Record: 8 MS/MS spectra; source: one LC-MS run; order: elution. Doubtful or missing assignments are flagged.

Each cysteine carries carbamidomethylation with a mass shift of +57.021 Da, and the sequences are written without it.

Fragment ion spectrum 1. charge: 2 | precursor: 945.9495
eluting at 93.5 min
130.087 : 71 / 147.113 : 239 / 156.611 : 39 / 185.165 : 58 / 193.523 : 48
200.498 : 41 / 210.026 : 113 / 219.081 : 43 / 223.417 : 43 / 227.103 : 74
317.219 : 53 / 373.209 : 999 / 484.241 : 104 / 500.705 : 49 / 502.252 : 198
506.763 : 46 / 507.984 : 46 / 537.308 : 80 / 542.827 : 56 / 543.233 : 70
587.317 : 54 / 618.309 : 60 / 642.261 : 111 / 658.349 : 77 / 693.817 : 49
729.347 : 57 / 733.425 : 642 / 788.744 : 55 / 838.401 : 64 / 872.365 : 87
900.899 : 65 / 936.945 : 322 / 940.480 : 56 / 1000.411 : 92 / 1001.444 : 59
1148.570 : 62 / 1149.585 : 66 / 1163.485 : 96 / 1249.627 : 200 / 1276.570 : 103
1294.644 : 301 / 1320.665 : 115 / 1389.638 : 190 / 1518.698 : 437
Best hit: TNW[Dioxidation]HATEQYIIEPEK - 85%
Modified residues: dioxidation on W3
Organism: Mus musculus
Precursor neutral mass: 1889.884 Da
Peak annotations: 130.09 -> y1-NH3 | 147.11 -> y1 | 227.10 -> internal-EP | 373.21 -> y3 | 484.24 -> y4-H2O | 500.71 -> b8^2 | 502.25 -> y4 | 642.26 -> b5 | 838.40 -> y13^2 | 872.37 -> b7 | 936.95 -> precursor-H2O^2 | 1000.41 -> b8 | 1148.57 -> y9 | 1163.49 -> b9 | 1249.63 -> y10 | 1276.57 -> b10 | 1320.67 -> y11 | 1389.64 -> b11 | 1518.70 -> b12

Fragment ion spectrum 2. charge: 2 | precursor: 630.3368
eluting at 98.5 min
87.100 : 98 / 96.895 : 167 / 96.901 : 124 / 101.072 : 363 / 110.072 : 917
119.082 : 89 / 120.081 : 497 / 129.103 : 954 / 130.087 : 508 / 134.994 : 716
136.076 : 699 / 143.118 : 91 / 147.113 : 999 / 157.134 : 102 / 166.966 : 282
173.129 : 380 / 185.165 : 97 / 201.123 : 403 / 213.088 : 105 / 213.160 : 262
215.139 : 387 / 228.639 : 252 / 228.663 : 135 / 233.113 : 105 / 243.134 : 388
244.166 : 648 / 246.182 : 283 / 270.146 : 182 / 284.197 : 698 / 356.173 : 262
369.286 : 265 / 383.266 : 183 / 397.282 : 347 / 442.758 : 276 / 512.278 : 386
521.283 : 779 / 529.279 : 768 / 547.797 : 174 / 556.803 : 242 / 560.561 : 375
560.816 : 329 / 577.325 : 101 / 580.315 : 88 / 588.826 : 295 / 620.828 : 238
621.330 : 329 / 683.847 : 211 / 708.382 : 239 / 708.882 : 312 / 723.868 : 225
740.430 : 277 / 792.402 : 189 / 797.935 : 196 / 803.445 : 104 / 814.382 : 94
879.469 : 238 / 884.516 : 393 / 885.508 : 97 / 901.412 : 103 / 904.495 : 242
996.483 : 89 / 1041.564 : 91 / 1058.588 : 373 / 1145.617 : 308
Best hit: FAHTN[Deamidated]IESLVK - 90%
Modified residues: deamidation on N5
Organism: Mus musculus
Precursor neutral mass: 1258.659 Da
Peak annotations: 110.07 -> imm H | 120.08 -> imm F | 129.10 -> y1-H2O | 130.09 -> y1-NH3 | 147.11 -> y1 | 246.18 -> y2 | 356.17 -> b3 | 512.28 -> y9-H2O^2 | 521.28 -> y9^2 | 547.80 -> y10-H2O^2 | 556.80 -> y10^2 | 621.33 -> precursor-H2O^2 | 803.45 -> y7 | 814.38 -> b7 | 901.41 -> b8 | 904.50 -> y8 | 996.48 -> b9-H2O | 1041.56 -> y9

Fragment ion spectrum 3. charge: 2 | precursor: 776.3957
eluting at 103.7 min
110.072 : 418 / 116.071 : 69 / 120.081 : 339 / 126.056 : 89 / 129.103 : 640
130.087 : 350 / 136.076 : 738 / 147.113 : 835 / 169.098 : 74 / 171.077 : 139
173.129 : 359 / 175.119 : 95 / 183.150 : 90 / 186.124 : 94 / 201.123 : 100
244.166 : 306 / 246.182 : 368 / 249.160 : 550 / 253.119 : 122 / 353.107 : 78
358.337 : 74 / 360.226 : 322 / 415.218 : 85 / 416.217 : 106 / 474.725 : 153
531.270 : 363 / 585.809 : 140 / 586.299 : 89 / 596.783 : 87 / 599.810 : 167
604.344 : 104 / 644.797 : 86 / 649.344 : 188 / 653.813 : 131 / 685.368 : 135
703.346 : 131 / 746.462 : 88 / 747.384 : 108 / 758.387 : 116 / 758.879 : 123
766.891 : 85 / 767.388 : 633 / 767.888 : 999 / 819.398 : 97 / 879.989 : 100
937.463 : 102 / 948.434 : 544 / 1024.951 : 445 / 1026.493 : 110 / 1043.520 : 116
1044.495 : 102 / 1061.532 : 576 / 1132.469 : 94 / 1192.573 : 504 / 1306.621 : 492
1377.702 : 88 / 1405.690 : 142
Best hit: QLREYQ[Deamidated]ELMNVK - 70%; else Q[Deamidated]LREYQELMNVK - 25%
The peaks do not settle the modification site.
Precursor neutral mass: 1550.777 Da
Peak annotations (top candidate): 129.10 -> y1-H2O | 130.09 -> y1-NH3 | 136.08 -> imm Y | 147.11 -> y1 | 246.18 -> y2 | 360.23 -> y3 | 474.73 -> b7^2 | 531.27 -> b8^2 | 596.78 -> b9^2 | 604.34 -> y5 | 644.80 -> b10-H2O^2 | 653.81 -> b10^2 | 703.35 -> b11^2 | 767.39 -> precursor-H2O^2 | 767.89 -> precursor-NH3^2 | 819.40 -> b6 | 948.43 -> b7 | 1043.52 -> b8-H2O | 1044.50 -> b8-NH3 | 1061.53 -> b8 | 1192.57 -> b9 | 1306.62 -> b10 | 1405.69 -> b11

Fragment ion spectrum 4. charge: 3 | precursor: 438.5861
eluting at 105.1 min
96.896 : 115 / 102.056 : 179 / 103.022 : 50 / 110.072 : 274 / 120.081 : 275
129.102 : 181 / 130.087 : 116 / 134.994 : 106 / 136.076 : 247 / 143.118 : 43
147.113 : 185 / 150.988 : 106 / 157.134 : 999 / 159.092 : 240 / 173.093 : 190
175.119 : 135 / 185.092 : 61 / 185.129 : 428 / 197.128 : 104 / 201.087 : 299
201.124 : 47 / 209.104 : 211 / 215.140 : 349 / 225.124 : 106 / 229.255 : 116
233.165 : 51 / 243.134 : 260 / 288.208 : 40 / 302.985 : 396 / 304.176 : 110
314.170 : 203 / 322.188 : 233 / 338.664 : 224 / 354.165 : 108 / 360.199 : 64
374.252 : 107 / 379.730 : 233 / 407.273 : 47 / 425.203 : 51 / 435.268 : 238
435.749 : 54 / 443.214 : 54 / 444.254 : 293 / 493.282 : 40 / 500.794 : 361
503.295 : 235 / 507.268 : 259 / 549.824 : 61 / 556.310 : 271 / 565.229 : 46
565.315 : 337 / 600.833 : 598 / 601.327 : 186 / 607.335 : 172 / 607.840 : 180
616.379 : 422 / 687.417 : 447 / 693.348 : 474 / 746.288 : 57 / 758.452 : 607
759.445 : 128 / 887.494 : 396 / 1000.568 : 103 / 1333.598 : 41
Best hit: LAELEAALQ[Deamidated]RAK - 99%
Modified residues: deamidation on Q9
Organism: Mus musculus
Precursor neutral mass: 1312.736 Da
Peak annotations: 102.06 -> imm E | 129.10 -> y1-H2O | 130.09 -> y1-NH3 | 147.11 -> y1 | 157.13 -> a2 | 173.09 -> internal-AE-CO | 185.13 -> b2 | 201.09 -> internal-AE | 201.12 -> y2-NH3 | 215.14 -> internal-EL-CO | 225.12 -> internal-EL-H2O | 243.13 -> internal-EL | 314.17 -> b3 | 374.25 -> y3 | 379.73 -> y7^2 | 443.21 -> internal-AELE | 444.25 -> y8^2 | 500.79 -> y9^2 | 503.30 -> y4 | 556.31 -> y10-H2O^2 | 565.32 -> y10^2 | 600.83 -> y11^2 | 616.38 -> y5 | 687.42 -> y6 | 758.45 -> y7 | 887.49 -> y8

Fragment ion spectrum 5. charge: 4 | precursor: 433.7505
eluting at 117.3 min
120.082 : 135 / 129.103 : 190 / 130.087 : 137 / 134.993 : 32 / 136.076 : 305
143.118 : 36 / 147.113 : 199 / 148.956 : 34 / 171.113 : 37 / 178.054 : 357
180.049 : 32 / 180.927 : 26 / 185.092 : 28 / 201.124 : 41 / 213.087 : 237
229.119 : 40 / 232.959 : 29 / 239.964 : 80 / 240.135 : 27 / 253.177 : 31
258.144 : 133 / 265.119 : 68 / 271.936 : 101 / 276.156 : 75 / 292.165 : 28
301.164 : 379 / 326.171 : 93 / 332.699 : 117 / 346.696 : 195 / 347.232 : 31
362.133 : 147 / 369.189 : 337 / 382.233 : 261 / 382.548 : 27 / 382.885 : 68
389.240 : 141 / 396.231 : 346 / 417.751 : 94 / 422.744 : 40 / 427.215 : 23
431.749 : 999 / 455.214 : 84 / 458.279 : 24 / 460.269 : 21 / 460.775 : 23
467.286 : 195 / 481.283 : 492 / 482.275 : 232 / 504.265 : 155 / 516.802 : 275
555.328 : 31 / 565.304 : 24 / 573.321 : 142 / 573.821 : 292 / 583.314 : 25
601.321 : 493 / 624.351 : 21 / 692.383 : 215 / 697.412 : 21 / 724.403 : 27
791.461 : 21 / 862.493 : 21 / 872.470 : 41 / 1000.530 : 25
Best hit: LGRLN[Deamidated]HVAVAVPDLEK - 95%
Modified residues: deamidation on N5
Organism: Mus musculus
Precursor neutral mass: 1730.973 Da
Peak annotations: 129.10 -> y1-H2O | 130.09 -> y1-NH3 | 143.12 -> a2 | 147.11 -> y1 | 171.11 -> b2 | 185.09 -> internal-PD-CO | 201.12 -> internal-LN[Deamidated]-CO | 213.09 -> internal-PD | 229.12 -> internal-LN[Deamidated] | 258.14 -> y2-H2O | 276.16 -> y2 | 301.16 -> y5^2 | 326.17 -> internal-PDL | 346.70 -> b6^2 | 389.24 -> y3 | 396.23 -> b7^2 | 422.74 -> b8-H2O^2 | 431.75 -> b8^2 | 455.21 -> internal-PDLE | 481.28 -> b9^2 | 504.27 -> y4 | 516.80 -> b10^2 | 555.33 -> b5 | 583.31 -> y5-H2O | 601.32 -> y5 | 692.38 -> b6 | 791.46 -> b7 | 862.49 -> b8

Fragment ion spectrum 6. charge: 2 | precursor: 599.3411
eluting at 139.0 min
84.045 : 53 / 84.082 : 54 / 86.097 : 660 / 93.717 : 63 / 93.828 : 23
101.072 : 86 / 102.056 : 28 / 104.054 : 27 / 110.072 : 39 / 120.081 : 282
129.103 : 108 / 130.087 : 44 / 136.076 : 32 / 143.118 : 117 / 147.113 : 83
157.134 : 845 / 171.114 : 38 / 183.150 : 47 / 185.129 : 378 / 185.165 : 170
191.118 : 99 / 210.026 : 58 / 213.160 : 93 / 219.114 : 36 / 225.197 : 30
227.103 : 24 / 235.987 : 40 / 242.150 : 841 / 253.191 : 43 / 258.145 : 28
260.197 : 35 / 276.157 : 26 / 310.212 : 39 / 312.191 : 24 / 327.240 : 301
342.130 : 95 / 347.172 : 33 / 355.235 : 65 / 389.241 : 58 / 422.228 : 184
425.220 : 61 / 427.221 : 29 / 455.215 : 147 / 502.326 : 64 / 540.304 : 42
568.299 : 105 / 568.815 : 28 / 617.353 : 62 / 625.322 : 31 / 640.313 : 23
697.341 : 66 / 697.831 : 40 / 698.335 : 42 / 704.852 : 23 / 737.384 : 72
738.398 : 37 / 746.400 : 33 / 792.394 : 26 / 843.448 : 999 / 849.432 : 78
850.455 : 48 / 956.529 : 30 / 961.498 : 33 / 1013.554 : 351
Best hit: AIGLPEDLIQ[Deamidated]K - 99%
Modified residues: deamidation on Q10
Organism: Mus musculus
Precursor neutral mass: 1196.668 Da
Peak annotations: 84.05 -> imm E-H2O | 84.08 -> imm K-NH3 | 86.10 -> imm L/I | 102.06 -> imm E | 129.10 -> y1-H2O | 130.09 -> y1-NH3 | 143.12 -> internal-IG-CO | 147.11 -> y1 | 157.13 -> a2 | 171.11 -> internal-IG | 185.13 -> b2 | 227.10 -> internal-PE | 242.15 -> b3 | 258.15 -> y2-H2O | 276.16 -> y2 | 327.24 -> a4 | 342.13 -> internal-PED | 355.24 -> b4 | 389.24 -> y3 | 422.23 -> y7^2 | 455.22 -> internal-LPED | 502.33 -> y4 | 568.30 -> internal-PEDLI | 617.35 -> y5 | 697.34 -> internal-PEDLIQ[Deamidated] | 746.40 -> y6 | 843.45 -> y7 | 956.53 -> y8 | 1013.55 -> y9

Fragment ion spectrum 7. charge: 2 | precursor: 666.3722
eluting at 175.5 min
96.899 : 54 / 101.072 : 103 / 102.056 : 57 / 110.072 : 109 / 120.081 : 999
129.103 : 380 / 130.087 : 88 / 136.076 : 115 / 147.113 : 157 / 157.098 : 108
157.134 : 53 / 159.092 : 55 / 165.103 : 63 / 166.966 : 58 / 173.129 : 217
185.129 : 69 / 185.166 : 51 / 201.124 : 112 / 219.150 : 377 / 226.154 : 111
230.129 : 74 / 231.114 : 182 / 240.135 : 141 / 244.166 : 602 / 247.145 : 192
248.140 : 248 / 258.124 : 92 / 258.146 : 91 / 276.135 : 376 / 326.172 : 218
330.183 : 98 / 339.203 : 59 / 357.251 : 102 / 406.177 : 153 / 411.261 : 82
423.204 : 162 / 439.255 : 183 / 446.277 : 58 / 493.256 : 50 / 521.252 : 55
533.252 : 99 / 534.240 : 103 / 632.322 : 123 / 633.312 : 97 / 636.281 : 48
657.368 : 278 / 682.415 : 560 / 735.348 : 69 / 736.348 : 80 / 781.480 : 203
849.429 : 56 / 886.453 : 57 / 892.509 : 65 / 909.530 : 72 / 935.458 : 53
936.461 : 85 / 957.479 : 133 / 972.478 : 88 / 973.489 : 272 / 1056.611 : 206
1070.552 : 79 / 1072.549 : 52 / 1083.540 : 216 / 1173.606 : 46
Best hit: QFFQVPLN[Deamidated]IPK - 95%
Modified residues: deamidation on N8
Organism: Mus musculus
Precursor neutral mass: 1330.730 Da
Peak annotations: 101.07 -> a1 | 120.08 -> imm F | 129.10 -> y1-H2O | 130.09 -> y1-NH3 | 147.11 -> y1 | 226.15 -> y2-H2O | 244.17 -> y2 | 248.14 -> a2 | 258.12 -> b2-H2O | 276.14 -> b2 | 326.17 -> internal-PLN[Deamidated] | 357.25 -> y3 | 406.18 -> b3-NH3 | 423.20 -> b3 | 439.26 -> internal-PLN[Deamidated]I | 533.25 -> b4-H2O | 534.24 -> b4-NH3 | 632.32 -> b5-H2O | 657.37 -> precursor-H2O^2 | 682.42 -> y6 | 781.48 -> y7 | 892.51 -> y8-NH3 | 957.48 -> b8-H2O | 1056.61 -> y9

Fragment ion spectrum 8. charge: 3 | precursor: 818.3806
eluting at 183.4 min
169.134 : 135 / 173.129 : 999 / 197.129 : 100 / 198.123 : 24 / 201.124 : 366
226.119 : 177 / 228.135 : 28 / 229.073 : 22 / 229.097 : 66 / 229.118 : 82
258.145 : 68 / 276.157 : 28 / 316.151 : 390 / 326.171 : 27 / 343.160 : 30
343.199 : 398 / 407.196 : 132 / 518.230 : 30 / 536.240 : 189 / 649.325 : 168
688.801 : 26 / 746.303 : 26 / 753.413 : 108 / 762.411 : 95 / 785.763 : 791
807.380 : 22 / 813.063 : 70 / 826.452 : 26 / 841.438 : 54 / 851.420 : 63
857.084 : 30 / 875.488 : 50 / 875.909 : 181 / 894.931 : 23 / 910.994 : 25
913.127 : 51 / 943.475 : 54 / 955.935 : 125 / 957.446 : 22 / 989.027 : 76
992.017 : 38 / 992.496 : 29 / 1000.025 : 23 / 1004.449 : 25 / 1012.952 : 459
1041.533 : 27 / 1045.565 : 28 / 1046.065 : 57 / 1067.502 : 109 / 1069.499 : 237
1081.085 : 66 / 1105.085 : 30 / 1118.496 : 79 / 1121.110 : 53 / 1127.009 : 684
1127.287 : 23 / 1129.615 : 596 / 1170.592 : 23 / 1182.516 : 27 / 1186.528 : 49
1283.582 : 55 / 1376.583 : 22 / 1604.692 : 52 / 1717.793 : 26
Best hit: unidentified
Precursor neutral mass: 2452.120 Da

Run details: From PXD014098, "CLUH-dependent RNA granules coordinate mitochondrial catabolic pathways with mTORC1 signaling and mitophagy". The sample was sourced from Mus musculus. Sample details: material: primary hepatocytes; genotype: liver-specific Cluh knockout. The protease here was trypsin. Fragmentation: HCD; instrument: Q Exactive.